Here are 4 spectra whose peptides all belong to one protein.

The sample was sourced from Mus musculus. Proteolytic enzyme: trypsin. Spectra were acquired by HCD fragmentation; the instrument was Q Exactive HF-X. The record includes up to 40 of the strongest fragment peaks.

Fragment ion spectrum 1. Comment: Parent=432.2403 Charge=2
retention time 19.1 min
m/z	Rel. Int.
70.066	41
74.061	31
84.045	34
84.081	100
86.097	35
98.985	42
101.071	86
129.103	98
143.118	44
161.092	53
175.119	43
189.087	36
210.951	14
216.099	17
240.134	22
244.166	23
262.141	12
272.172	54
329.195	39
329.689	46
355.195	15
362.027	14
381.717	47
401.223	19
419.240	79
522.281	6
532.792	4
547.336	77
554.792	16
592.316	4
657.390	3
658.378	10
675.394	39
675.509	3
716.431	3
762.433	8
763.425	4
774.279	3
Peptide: TSQKFPR (confidence 0.99)
Peaks accounted for:
mz,ion
175.119,y(1)
272.172,y(2)
419.240,y(3)
547.336,y(4)
675.394,y(5)
762.433,y(6)
381.717,y(6)++
189.087,b(2)
592.316,b(5)
329.689,y(5)-NH3++
74.061,a(1)
161.092,a(2)
216.099,internal SQ
70.066,Imm-P
84.045,Imm-Q-NH3
84.081,Imm-K-NH3
101.071,Imm-Q

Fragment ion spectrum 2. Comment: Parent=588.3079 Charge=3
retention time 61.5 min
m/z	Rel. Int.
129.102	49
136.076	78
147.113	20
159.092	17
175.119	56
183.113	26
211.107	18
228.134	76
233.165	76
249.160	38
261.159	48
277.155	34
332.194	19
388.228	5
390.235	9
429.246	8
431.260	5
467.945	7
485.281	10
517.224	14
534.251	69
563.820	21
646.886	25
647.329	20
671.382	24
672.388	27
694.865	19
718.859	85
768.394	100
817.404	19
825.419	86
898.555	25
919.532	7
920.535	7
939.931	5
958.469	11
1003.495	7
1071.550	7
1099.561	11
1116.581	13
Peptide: INVGTRFQAEIPMMR (confidence 0.99)
Peaks accounted for:
mz,ion
175.119,y(1)
534.251,y(4)
647.329,y(5)
718.859,y(12)++
768.394,y(13)++
825.419,y(14)++
228.134,b(2)
1116.581,b(10)
517.224,y(4)-NH3
211.107,b(2)-NH3
1099.561,b(10)-NH3

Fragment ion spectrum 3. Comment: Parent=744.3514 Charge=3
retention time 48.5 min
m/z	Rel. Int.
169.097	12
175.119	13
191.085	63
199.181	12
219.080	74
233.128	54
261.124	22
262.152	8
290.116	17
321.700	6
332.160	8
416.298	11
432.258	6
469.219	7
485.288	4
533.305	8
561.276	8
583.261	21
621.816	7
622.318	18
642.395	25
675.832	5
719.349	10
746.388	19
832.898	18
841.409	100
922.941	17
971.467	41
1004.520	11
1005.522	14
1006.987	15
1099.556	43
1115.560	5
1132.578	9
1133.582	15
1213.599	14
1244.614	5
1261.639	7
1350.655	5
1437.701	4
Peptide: SMAPYPFSHNPDMNPELRK (confidence 0.99)
Peaks accounted for:
mz,ion
416.298,y(3)
642.395,y(5)
321.700,y(5)++
1099.556,y(9)
1213.599,y(10)
1350.655,y(11)
675.832,y(11)++
1437.701,y(12)
719.349,y(12)++
841.409,y(14)++
922.941,y(15)++
971.467,y(16)++
1006.987,y(17)++
219.080,b(2)
290.116,b(3)
832.898,y(14)-NH3++
191.085,a(2)
169.097,internal AP
233.128,internal PY-CO
261.124,internal PY
332.160,internal APY
469.219,internal PFSH
583.261,internal PFSHN

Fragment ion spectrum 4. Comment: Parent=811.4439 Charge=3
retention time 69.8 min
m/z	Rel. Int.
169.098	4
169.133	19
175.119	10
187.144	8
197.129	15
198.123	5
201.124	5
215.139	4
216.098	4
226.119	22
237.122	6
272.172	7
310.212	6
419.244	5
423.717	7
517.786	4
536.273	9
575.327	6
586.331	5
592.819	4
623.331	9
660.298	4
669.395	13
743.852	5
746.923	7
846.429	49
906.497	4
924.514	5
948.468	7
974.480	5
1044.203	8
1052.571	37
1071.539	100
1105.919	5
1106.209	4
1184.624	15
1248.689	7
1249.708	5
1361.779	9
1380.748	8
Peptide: KALLQDPASQPVLPQPQMAFPR (confidence 0.99)
Peaks accounted for:
mz,ion
175.119,y(1)
272.172,y(2)
419.244,y(3)
846.429,y(7)
423.717,y(7)++
974.480,y(8)
1071.539,y(9)
536.273,y(9)++
1184.624,y(10)
592.819,y(10)++
1380.748,y(12)
669.395,b(6)
924.514,b(9)
1052.571,b(10)
1248.689,b(12)
1361.779,b(13)
906.497,b(17)++
517.786,b(10)-H2O++
169.098,internal PA
169.133,internal PV-CO
197.129,internal PV
198.123,internal QP-CO
216.098,internal SQ
226.119,internal QP
310.212,internal PVL

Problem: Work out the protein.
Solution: Mitotic deacetylase associated SANT domain protein (Mideas, E9Q2I4).

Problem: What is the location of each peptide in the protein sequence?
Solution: SMAPYPFSHNPDMNPELRK (300-318), KALLQDPASQPVLPQPQMAFPR (318-339), INVGTRFQAEIPMMR (715-729), TSQKFPR (901-907).

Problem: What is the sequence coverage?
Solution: The sequence coverage is 62 of 1089 residues, equal to 6%.